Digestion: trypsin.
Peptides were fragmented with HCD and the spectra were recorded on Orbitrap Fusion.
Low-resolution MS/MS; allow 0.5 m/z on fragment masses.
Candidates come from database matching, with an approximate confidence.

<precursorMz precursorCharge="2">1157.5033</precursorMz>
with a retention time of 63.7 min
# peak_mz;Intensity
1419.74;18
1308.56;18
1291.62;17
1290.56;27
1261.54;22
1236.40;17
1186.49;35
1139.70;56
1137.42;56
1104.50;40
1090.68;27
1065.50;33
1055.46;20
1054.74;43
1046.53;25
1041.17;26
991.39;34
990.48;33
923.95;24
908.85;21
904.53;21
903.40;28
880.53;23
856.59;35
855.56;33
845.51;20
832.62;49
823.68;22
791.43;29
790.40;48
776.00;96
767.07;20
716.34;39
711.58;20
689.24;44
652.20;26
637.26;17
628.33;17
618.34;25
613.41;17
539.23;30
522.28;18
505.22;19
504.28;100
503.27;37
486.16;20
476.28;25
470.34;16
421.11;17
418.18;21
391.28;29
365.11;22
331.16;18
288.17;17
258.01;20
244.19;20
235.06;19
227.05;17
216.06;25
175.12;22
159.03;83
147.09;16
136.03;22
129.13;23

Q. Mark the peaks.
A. y1-H2O (129.13) | y1 (147.09) | Imm-W (159.03) | b2 (235.06) | y2-H2O (258.01) | b3 (421.11) | y4-NH3 (486.16) | y4 (503.27) | b4-H2O (504.28) | b4-H2O 13C (505.22) | b4 (522.28) | y5 (618.34) | b5 (637.26) | y6 (689.24) | y7 (790.40) | y7 13C (791.43) | y8 (903.40) | y9 (990.48) | y10 (1104.50) | y12 (1290.56) | y12 13C (1291.62) | y13 (1419.74)

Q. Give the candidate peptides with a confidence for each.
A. YAWTDEEEDANSLTADNLEK
Confidence: firm, 99%

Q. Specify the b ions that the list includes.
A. b2, b3, b4 and b5.

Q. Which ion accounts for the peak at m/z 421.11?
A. Peak at m/z 421.11, assigned b3: the first 3 residues (YAW), charge 1+.